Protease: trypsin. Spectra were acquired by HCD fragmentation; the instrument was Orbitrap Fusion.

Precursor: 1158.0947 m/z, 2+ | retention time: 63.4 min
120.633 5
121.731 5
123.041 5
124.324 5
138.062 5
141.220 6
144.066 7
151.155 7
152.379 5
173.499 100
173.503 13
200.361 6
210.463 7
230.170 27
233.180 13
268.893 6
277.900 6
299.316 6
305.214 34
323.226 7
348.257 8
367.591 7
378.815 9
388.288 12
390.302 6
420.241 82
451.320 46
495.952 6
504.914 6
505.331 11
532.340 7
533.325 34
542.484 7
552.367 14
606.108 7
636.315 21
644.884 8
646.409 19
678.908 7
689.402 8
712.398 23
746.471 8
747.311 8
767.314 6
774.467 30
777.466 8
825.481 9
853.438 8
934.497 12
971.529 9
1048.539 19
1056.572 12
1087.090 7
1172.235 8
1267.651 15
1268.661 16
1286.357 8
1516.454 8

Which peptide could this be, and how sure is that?
[TMTpro]-DILQC[Carbamidomethyl]NPDTEIC[Carbamidomethyl]TK[TMTpro] (99%)

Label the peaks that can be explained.
| m/z | ion |
|---|---|
| 305.214 | cleaved tag |
| 420.241 | b1 |
| 451.320 | y1 |
| 505.331 | a2 |
| 533.325 | b2 |
| 552.367 | y2 |
| 646.409 | b3 |
| 712.398 | y3 |
| 746.471 | a4 |
| 774.467 | b4 |
| 825.481 | y4 |
| 934.497 | b5 |
| 1048.539 | b6 |
| 1267.651 | y8 |
| 1268.661 | y8 iso1 |

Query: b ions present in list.
b1, b2, b3, b4, b5 and b6.